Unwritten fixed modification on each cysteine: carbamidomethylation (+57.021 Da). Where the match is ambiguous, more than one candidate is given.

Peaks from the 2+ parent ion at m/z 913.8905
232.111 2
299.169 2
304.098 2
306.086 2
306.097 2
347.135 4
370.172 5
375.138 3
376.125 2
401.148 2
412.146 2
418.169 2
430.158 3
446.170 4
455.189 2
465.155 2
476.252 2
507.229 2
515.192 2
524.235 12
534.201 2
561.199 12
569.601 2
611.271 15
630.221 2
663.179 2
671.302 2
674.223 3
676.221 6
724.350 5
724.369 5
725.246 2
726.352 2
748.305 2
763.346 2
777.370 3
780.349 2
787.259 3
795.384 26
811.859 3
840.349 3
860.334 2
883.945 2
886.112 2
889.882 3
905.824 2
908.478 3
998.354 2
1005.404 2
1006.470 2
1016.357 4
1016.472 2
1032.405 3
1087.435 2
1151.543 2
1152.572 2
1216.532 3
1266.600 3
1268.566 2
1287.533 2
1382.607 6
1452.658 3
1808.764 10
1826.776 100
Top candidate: MGDAADDENLALSDFDK
Posterior probability: 99%
Modifications: none | Theoretical neutral mass: 1825.7676 Da | Explained intensity: 63% | Backbone bonds with an ion: 10 of 16 | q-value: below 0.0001 | Protein's organism: Flavobacterium johnsoniae | Precursor neutral mass: 1825.766 Da | Order taken from the database: M1-D3, E8-N9, D14-K17
Ion assignments: 304.098 b3 | 375.138 b4 | 446.170 b5 | 524.235 y4 | 561.199 b6 | 611.271 y5 | 676.221 b7 | 724.350 y6 | 777.370 y7-18 | 787.259 b8-18 | 795.384 y7 | 908.478 y8 | 1032.405 b10 | 1151.543 y10 | 1216.532 b12 | 1266.600 y11 | 1452.658 y13 | 1826.776 precursor

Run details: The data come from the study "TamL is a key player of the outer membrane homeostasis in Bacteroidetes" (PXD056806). The biological source of the sample is Flavobacterium johnsoniae. Conditions of this sample: medium: CYE medium. Proteins were subjected to digestion with trypsin. Instrument: timsTOF Pro.